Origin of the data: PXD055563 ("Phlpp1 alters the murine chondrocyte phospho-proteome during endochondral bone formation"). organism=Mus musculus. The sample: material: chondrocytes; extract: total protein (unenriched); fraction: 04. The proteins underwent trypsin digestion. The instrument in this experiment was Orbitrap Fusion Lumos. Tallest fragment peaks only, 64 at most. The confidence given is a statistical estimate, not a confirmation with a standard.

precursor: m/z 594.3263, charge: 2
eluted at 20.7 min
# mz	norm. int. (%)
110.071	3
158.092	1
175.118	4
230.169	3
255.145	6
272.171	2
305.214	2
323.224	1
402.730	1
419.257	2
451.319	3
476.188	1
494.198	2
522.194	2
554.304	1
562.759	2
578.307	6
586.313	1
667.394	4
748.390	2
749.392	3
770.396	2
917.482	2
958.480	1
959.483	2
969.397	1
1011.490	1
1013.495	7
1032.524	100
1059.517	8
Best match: (tmtpro)-NSQGGPAPR
Confidence in the match: fairly confident, 90%
Runners-up: none
Molecular formula: C43[13C]7H83N15[15N]2O16
Monoisotopic mass: 1186.6379 Da
Error: +0.1 ppm
Intensity explained: 12%
Bond coverage: 5 of 8
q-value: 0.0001
Taxon: Mus musculus
Peaks accounted for: 158.092: y1-NH3; 175.118: y1; 255.145: y2-NH3; 272.171: y2; 305.214: tag ion; 419.257: b1; 554.304: y6; 748.390: b5